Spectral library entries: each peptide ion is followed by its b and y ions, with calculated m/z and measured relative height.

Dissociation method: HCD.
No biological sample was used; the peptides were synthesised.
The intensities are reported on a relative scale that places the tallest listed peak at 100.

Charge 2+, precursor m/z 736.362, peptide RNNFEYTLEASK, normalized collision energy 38
<peaks>
147.113   61% <y1>,
234.145   100% <y2>,
271.151   5% <b2>,
305.182   55% <y3>,
385.194   11% <b3>,
412.688   4% <b6^2+>,
434.225   18% <y4>,
463.212   21% <b7^2+>,
532.263   18% <b4>,
547.309   7% <y5>,
648.356   5% <y6>,
661.305   99% <b5>,
811.420   3% <y7>,
824.369   48% <b6>,
925.416   80% <b7>,
1038.500   41% <b8>,
1167.543   65% <b9>,
1238.580   13% <b10>,
1325.612   5% <b11>
</peaks>

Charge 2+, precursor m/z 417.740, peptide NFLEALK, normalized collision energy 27
<peaks>
147.113   21% <y1>,
260.197   12% <y2>,
262.119   14% <b2>,
287.184   3% <y5^2+>,
331.234   22% <y3>,
360.718   6% <y6^2+>,
375.203   6% <b3>,
460.277   64% <y4>,
573.361   100% <y5>,
720.429   15% <y6>
</peaks>

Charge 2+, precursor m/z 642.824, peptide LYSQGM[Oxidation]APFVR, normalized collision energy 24
<peaks>
175.119   16% <y1>,
274.187   5% <y2>,
277.155   58% <b2>,
364.187   16% <b3>,
421.256   3% <y3>,
461.234   11% <y8^2+>,
492.245   7% <b4>,
504.750   100% <y9^2+>,
518.309   45% <y4>,
549.267   3% <b5>,
586.282   29% <y10^2+>,
589.346   29% <y5>,
696.302   4% <b6>,
736.381   14% <y6>,
767.339   8% <b7>,
793.403   73% <y7>,
921.461   21% <y8>,
1008.493   94% <y9>,
1011.460   1% <b9>,
1110.529   4% <b10>,
1171.556   4% <y10>
</peaks>

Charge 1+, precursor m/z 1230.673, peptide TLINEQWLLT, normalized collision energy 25
<peaks>
532.313   2% <y4>,
571.309   5% <b5>,
699.367   35% <b6>,
885.446   64% <b7>,
998.531   100% <b8>,
1111.615   54% <b9>
</peaks>